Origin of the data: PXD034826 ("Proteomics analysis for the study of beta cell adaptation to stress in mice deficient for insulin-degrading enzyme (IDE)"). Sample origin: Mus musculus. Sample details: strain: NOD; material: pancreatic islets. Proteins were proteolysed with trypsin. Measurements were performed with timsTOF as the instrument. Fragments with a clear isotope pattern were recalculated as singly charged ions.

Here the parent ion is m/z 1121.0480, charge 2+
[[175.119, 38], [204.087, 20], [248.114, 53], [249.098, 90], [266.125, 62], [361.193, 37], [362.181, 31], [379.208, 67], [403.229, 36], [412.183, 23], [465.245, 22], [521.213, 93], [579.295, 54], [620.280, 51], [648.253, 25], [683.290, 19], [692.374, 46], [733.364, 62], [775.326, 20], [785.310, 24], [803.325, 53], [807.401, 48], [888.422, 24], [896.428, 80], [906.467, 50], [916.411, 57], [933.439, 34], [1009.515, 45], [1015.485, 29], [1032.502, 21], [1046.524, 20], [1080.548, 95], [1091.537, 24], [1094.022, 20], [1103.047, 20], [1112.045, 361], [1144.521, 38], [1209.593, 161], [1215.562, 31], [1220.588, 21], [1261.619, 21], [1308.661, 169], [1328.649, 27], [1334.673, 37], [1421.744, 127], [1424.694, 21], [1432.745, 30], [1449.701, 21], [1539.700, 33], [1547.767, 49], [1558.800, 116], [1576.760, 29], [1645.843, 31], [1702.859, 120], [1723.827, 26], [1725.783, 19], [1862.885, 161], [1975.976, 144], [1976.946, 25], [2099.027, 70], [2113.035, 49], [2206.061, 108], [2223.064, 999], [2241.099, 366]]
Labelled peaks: 175.119 -> y1 +R | 521.213 -> y4 +C(cam)GE | 620.280 -> y5 +V | 733.364 -> y6 +L | 896.428 -> y7 +Y | 1009.515 -> y8 +L | 1080.548 -> y9 +A | 1209.593 -> y10 +E | 1308.661 -> y11 +V | 1421.744 -> y12 +L | 1558.800 -> y13 +H | 1645.843 -> y14 +S | 1702.859 -> y15 +G | 1862.885 -> y16 +C(cam) | 1975.976 -> y17 +L | 2113.035 -> y18 +H | 266.125 -> b2 +QH | 379.208 -> b3 +L | 683.290 -> b6 +C(cam)GS | 933.439 -> b8 +HL | 1032.502 -> b9 +V | 248.114 -> b2-18 | 249.098 -> b2-17 | 362.181 -> b3-17 | 803.325 -> b7-17 | 916.411 -> b8-17 | 1015.485 -> b9-17 | 1144.521 -> b10-17 | 1215.562 -> b11-17 | 1328.649 -> b12-17 | 1112.045 -> precursor-18(2+) | 2241.099 -> precursor
Proposed peptides:
#1 QHLC(cam)GSHLVEALYLVC(cam)GER (99%)
Monoisotopic mass: 2240.0830 Da | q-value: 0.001 | Protein match: Insulin-2 (Ins2, P01326) | Taxon: Mus musculus | Neutral mass: 2240.081 Da